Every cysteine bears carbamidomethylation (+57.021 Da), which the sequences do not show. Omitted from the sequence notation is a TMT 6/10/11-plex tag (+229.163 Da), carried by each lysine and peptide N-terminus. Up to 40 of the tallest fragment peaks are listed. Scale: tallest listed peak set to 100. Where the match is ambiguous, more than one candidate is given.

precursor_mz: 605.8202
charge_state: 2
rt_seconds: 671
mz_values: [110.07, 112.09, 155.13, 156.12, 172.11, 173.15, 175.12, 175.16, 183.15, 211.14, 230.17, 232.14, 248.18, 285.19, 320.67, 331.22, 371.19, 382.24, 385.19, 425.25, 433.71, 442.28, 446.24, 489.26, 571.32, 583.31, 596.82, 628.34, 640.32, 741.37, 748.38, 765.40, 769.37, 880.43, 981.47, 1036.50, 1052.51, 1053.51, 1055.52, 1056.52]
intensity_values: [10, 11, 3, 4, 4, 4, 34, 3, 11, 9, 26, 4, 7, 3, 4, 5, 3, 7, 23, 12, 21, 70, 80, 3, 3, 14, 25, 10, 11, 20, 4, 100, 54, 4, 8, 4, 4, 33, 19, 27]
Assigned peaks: 110.07 = imm H, 112.09 = imm R-NH3, 175.12 = y1, 183.15 = internal-PL-CO, 211.14 = internal-PL, 230.17 = whole tag, 232.14 = y2, 320.67 = b4++, 331.22 = b1, 385.19 = b5++, 425.25 = y4-NH3, 433.71 = b6++, 442.28 = y4, 446.24 = b2, 571.32 = y5, 583.31 = b3, 596.82 = precursor-H2O++, 628.34 = y6, 640.32 = b4, 741.37 = a5, 748.38 = y7-NH3, 765.40 = y7, 769.37 = b5, 880.43 = y8
Possible peptides:
  TDHGEPLGR [high]
Calculated monoisotopic mass: 1209.6305 Da
Backbone bonds with an ion: 8 of 8
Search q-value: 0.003
Observed mass: 1209.626 Da
Residues whose order the peaks leave open: none

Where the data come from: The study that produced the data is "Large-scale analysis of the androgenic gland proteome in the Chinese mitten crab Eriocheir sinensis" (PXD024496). The sample comes from Eriocheir sinensis. Proteome profiling of the androgenic gland of the Chinese mitten crab, part of a genome project that combined multiple omics to study sexual development. Androgenic gland samples from three crabs were analysed with no experimental groups. Conditions of this sample: material: androgenic gland. Digestion of the proteins employed trypsin. The fragmentation method was HCD, and the measurements were made on Q Exactive HF.